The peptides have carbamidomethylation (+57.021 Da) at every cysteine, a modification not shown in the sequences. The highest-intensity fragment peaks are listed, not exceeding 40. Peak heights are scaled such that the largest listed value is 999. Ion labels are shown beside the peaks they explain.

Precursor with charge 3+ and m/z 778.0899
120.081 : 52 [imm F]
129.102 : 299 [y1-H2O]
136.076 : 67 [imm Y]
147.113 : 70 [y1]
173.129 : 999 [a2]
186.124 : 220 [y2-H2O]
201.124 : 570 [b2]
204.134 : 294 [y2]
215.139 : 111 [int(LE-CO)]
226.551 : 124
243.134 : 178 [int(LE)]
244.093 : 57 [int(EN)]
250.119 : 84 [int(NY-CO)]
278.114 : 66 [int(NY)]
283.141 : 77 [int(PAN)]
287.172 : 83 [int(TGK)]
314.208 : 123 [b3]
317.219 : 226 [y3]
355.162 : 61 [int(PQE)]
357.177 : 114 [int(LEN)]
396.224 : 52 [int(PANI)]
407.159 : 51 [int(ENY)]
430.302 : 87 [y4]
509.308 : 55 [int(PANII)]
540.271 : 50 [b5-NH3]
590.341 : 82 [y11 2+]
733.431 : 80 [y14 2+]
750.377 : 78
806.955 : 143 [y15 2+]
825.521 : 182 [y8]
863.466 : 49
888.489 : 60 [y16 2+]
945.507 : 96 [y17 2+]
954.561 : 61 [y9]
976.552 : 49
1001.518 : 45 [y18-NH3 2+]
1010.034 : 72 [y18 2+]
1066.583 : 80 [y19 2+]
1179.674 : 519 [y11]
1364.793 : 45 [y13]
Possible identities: {"SILENYFTGKPQEPANIIIGK": "99%"}
Mods: none
Molecular formula: C107H170N26O32
Calculated mass: 2331.2474 Da
Mass error: +0.2 ppm
Matched intensity: 95%
Cleavages seen: 14 of 20
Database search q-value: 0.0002
Neutral mass: 2331.248 Da
Order not fixed by the main ion series: S1-I2, G9-K10, P11-Q12, P14-I17

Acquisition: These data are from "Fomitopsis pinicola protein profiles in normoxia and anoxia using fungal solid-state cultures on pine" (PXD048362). Source species: Fomitopsis pinicola. Peptides were produced with trypsin as the protease. Acquired on Orbitrap Exploris 480.